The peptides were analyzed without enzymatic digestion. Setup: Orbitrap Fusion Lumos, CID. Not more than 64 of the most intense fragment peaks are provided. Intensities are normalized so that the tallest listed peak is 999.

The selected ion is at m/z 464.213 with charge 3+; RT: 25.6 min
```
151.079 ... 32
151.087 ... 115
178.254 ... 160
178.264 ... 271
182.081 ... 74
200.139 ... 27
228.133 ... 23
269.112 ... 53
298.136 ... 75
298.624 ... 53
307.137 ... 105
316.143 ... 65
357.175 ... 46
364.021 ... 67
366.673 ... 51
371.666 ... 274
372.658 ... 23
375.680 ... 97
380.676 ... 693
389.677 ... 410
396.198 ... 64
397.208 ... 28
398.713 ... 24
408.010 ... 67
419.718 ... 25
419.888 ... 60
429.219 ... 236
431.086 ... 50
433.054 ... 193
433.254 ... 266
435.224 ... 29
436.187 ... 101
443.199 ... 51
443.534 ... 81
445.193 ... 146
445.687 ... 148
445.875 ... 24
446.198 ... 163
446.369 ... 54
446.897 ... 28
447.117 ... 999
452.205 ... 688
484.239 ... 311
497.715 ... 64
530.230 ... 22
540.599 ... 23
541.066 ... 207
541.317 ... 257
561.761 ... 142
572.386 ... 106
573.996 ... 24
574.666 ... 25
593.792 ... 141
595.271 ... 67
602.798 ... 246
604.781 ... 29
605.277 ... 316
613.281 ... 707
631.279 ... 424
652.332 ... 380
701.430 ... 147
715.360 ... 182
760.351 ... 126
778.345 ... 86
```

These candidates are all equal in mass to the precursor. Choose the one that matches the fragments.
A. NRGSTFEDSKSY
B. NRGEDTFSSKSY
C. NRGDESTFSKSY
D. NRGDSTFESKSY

Answer: D
Counting the matched b and y ions gives 7 for A, 7 for B, 8 for C and 16 for D.

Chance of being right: 0.99
Peak identities:
mz,ion
182.081,y1
269.112,y2
397.208,y3
484.239,y4
613.281,y5
760.351,y6
380.676,y6++
443.199,b4
530.230,b5
631.279,b6
316.143,b6++
778.345,b7
389.677,b7++
497.715,b9++
561.761,b10++
605.277,b11++
595.271,y5-H2O
298.136,y5-H2O++
307.137,b6-H2O++
445.193,b8-H2O++
445.687,b8-NH3++